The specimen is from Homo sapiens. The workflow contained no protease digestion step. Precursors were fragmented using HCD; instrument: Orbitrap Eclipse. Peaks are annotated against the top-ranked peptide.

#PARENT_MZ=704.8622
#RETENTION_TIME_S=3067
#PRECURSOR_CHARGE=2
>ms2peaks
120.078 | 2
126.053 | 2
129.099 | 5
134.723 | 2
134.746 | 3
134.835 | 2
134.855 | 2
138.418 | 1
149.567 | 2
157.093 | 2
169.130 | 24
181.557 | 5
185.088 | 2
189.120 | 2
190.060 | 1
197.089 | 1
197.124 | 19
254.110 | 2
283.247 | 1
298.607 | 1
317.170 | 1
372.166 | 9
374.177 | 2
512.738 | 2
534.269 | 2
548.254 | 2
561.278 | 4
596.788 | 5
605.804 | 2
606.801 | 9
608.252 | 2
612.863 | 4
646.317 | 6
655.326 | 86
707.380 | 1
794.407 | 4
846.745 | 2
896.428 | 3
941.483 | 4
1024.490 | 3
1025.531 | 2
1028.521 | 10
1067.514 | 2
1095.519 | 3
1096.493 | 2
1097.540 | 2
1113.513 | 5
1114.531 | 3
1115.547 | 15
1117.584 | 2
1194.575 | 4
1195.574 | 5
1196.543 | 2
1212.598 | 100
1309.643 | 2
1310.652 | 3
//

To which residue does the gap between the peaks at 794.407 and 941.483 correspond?
Peak-to-peak difference 147.076; matches phenylalanine (F), residue mass 147.068.

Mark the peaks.
1212.598 y11; 655.326 y12^2; 169.130 a2; 197.124 b2; 1115.547 y10; 1028.521 y9; 606.801 y11^2; 646.317 b12^2; 1195.574 y11-NH3; 941.483 y8; 1194.575 y11-H2O; 794.407 y7; 1097.540 y10-H2O; 120.078 immonium F; 189.120 y2; 1309.643 y12; 707.380 y6

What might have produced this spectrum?
1. VPPSSFSRFSQAV (prob. 99%)

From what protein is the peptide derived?
Opiorphin prepropeptide (OPRPN, Q99935), residues 70 to 82.